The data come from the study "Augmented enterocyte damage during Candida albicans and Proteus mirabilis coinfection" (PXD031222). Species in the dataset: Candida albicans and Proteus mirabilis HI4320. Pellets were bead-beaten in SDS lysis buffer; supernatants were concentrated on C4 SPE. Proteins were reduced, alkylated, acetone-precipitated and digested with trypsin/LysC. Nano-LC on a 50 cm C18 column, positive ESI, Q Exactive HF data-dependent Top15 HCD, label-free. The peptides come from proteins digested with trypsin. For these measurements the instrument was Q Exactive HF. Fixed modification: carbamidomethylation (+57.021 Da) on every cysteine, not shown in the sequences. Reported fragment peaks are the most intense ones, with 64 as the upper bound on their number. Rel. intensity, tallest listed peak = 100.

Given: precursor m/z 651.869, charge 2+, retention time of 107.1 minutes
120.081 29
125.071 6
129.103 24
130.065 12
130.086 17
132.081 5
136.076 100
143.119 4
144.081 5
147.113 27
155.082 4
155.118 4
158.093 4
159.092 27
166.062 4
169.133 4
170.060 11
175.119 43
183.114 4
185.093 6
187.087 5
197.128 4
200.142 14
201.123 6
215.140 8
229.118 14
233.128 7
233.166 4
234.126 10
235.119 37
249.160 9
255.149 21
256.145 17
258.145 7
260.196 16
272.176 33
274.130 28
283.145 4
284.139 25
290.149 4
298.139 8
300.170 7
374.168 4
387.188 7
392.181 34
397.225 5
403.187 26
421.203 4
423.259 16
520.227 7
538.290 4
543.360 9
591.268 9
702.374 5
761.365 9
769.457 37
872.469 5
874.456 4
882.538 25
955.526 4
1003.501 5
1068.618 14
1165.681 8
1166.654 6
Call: HPWLPEALALR
Certainty: 99%
Explained intensity: 28%; Bond coverage: 6 of 10; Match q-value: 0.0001; Protein match: Glycerol-3-phosphate dehydrogenase (glpD, B4EZN2); Order not fixed by the main ion series: P5-E6, A7-L10
Ions assigned: 158.093 (y1-NH3) | 159.092 (imm W) | 175.119 (y1) | 235.119 (b2) | 298.139 (int PEA) | 397.225 (int PWL) | 403.187 (b3-H2O) | 421.203 (b3) | 543.360 (y5) | 769.457 (y7) | 882.538 (y8) | 1068.618 (y9) | 1165.681 (y10)
Further peaks fit a co-eluting peptide: WLELGLADEEK, charge 2, m/z 651.83; its peaks: 147.113 (y1) | 300.170 (b2) | 520.227 (y4) | 761.365 (y7) | 874.456 (y8) | 1003.501 (y9)